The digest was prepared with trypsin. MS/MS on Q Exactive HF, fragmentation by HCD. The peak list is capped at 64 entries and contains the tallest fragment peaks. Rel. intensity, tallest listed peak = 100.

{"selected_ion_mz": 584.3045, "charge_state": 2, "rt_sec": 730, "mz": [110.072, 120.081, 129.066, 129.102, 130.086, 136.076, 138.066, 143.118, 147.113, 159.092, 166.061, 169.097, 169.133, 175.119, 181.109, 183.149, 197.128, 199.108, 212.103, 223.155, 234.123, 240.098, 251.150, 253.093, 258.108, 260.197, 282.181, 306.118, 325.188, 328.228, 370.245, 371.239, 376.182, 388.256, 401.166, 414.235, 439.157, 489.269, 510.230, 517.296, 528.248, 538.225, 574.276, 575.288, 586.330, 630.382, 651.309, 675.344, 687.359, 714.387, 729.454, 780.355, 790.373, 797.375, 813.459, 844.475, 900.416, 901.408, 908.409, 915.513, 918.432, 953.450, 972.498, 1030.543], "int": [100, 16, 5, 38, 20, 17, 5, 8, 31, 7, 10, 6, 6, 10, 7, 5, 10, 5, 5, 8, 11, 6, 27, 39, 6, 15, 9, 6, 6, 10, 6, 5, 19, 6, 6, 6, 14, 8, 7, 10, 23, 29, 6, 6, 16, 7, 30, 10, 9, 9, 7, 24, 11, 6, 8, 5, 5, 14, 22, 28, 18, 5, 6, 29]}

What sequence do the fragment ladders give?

Precursor at m/z 584.3045 and 2+, hence neutral mass 1166.594 Da.

Starting from water plus a proton (19.018), the y series reads from the C-terminus:
y1 147.113: +128.095 = K
y2 260.197: +113.084 = L/I
y3 388.256: +128.059 = Q
y4 517.296: +129.040 = E
y5 630.382: +113.086 = L/I
y6 729.454: +99.072 = V
y7 844.475: +115.021 = D
y8 915.513: +71.038 = A
y9 1030.543: +115.030 = D
Mass difference, last y ion to MH+: 137.06 = H

b series, read from the N-terminus, starting from a proton (1.007):
b2 253.093: +252.086 = perhaps D + H (order unknown)
b? 439.157: +186.064 = perhaps W, or A + D, or E + G (order unknown)
b? 538.225: +99.068 = V
b? 651.309: +113.084 = L/I
b? 780.355: +129.046 = E
b? 908.409: +128.054 = Q
Going from the last b ion to the whole peptide (MH+ minus water): 241.18 = perhaps K + L/I (order unknown)

The peptide that matches is HDADVIEQIK, with a calculated mass of 1166.593 Da. Caveat: nothing in these steps tells L from I.

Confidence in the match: confident, 99%
Fragment assignments: 147.113 (y1) | 260.197 (y2) | 388.256 (y3) | 517.296 (y4) | 630.382 (y5) | 729.454 (y6) | 844.475 (y7) | 915.513 (y8) | 1030.543 (y9) | 253.093 (b2) | 439.157 (b4) | 538.225 (b5) | 651.309 (b6) | 780.355 (b7) | 908.409 (b8) | 129.102 (y1-H2O) | 130.086 (y1-NH3) | 370.245 (y3-H2O) | 306.118 (b3-H2O) | 510.230 (a5) | 240.098 (internal EQ-H2O) | 258.108 (internal EQ) | 401.166 (internal DADV) | 110.072 (immonium H)